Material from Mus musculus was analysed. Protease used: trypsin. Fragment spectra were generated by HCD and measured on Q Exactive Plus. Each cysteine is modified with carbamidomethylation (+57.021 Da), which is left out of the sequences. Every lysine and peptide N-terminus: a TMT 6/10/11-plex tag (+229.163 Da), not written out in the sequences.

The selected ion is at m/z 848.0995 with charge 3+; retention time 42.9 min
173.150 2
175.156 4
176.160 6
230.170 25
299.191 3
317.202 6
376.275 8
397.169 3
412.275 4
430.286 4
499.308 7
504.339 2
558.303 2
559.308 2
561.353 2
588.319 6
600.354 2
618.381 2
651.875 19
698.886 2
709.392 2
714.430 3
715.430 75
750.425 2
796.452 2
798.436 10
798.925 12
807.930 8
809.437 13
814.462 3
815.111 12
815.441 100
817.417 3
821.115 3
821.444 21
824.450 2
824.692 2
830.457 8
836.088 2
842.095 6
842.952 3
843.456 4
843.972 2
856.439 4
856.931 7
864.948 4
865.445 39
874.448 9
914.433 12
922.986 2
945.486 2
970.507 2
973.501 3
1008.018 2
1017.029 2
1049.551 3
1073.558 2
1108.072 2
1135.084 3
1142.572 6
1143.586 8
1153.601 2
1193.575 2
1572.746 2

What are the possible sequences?
SIS[+79.9663]TCGPLDKDDPGGQK
Estimated confidence: fairly high, 90%
Also possible: SIST[+79.9663]CGPLDKDDPGGQK, very low, 5%
The doubt is over which residue is modified.

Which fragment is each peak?
m/z 815.441: precursor-H3PO4+++
m/z 715.430: y(5)
m/z 865.445: b(12)-H3PO4++
m/z 230.170: tag ion
m/z 651.875: y(8)++
m/z 914.433: b(12)++
m/z 807.930: b(11)-H3PO4++
m/z 830.457: y(6)
m/z 376.275: y(1)
m/z 499.308: b(3)-H3PO4
m/z 856.931: b(11)++
m/z 1142.572: b(9)-H3PO4
m/z 317.202: b(1)
m/z 588.319: int. DKD
m/z 842.095: precursor-H2O+++
m/z 412.275: b(2)-H2O
m/z 430.286: b(2)
m/z 843.456: y(12)++ 13C
m/z 973.501: y(14)++
m/z 842.952: y(12)++
m/z 814.462: y(11)++
m/z 817.417: b(6)-H3PO4
m/z 600.354: b(4)-H3PO4
m/z 709.392: y(9)++
m/z 618.381: y(4)
m/z 1008.018: y(15)-H3PO4++
m/z 504.339: y(2)
m/z 922.986: y(13)++
m/z 750.425: b(10)-H3PO4++
m/z 945.486: y(7)
m/z 561.353: y(3)

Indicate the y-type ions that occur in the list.
y1, y2, y3, y4, y5, y6, y7, y8, y9, y11, y12, y13 and y14.

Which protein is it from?
DENN domain containing 4A (Dennd4a, E9Q8V6), residues 1584 to 1600.